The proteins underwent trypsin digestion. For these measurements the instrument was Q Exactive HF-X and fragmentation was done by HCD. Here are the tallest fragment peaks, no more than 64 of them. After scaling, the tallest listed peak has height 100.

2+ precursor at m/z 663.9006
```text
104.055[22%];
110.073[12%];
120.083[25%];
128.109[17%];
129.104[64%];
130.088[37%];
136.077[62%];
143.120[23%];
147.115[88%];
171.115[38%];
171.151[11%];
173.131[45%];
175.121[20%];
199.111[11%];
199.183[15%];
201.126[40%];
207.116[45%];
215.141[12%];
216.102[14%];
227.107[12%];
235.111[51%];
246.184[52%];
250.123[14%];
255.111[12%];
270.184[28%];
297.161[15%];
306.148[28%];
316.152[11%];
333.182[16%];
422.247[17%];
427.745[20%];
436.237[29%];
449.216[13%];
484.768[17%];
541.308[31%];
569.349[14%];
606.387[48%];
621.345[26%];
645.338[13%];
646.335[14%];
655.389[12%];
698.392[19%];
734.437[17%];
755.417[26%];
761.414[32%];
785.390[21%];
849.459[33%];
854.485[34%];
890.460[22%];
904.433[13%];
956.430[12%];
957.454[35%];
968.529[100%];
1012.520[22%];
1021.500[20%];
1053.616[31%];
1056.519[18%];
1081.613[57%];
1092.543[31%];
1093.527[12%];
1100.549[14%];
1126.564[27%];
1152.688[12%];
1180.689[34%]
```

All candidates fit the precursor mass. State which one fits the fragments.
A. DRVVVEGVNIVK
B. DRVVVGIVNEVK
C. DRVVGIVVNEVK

DRVVVEGVNIVK, candidate A.

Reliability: 0.99
Interpreted peaks: y1 (147.12); y2 (246.18); y11 2+ (606.39); b5 (569.35); b6 (698.39); b7 (755.42); b8 (854.49); b8 2+ (427.75); b9 (968.53); b9 2+ (484.77); b10 (1081.61); b10 2+ (541.31); b11 (1180.69); y1-H2O (129.10); y1-NH3 (130.09); b2-NH3 (255.11); a10 (1053.62); a11 (1152.69); precursor-NH3 2+ (655.39)
Another precursor seems to contribute: VTNYDLAQFQK (2+, m/z 663.85): b2 (201.13); y3 (422.25); y5 (621.35); y7 (849.46); y8 (1012.52); y9 (1126.56)